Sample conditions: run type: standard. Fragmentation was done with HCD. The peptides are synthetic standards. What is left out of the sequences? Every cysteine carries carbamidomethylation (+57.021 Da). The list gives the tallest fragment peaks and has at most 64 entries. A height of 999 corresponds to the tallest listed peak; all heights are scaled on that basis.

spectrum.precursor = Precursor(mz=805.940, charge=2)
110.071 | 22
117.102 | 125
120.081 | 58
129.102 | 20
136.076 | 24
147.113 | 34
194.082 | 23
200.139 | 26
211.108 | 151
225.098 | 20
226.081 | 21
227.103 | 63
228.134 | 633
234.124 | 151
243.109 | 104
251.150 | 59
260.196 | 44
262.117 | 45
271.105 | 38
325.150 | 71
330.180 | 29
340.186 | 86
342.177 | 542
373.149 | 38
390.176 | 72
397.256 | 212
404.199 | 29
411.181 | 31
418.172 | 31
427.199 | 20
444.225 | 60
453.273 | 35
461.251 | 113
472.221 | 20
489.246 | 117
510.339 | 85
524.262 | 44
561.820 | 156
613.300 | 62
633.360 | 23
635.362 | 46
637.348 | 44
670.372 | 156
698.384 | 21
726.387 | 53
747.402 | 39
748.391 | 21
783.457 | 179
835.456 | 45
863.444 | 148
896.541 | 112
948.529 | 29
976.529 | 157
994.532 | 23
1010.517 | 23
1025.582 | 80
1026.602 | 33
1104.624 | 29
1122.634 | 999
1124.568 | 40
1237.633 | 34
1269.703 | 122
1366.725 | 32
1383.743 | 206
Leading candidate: VQNFPEILCIHLK
How sure: 99%
Calculated mass: 1609.8650 Da
Measured neutral mass: 1609.865 Da
Order not fixed by the main ion series: V1-Q2
Labelled peaks:
mz,ion
110.071,Imm-H
120.081,Imm-F
129.102,y(1)-H2O+
147.113,y(1)+
200.139,a(2)+
211.108,b(2)-NH3+
227.103,int(PE)
228.134,b(2)+
234.124,int(NF-CO)
243.109,int(QN)
251.150,int(IH)
260.196,y(2)+
262.117,int(NF)
325.150,b(3)-NH3+
340.186,int(PEI)
342.177,b(3)+
390.176,int(QNF)
397.256,y(3)+
411.181,int(CIH)
453.273,int(PEIL)
461.251,a(4)+
472.221,b(4)-NH3+
489.246,b(4)+
510.339,y(4)+
524.262,int(LCIH)
561.820,y(9)++
613.300,int(PEILC)
670.372,y(5)+
726.387,int(PEILCI)
747.402,y(12)-H2O++
783.457,y(6)+
896.541,y(7)+
1025.582,y(8)+
1104.624,y(9)-H2O+
1122.634,y(9)+
1269.703,y(10)+
1366.725,y(11)-NH3+
1383.743,y(11)+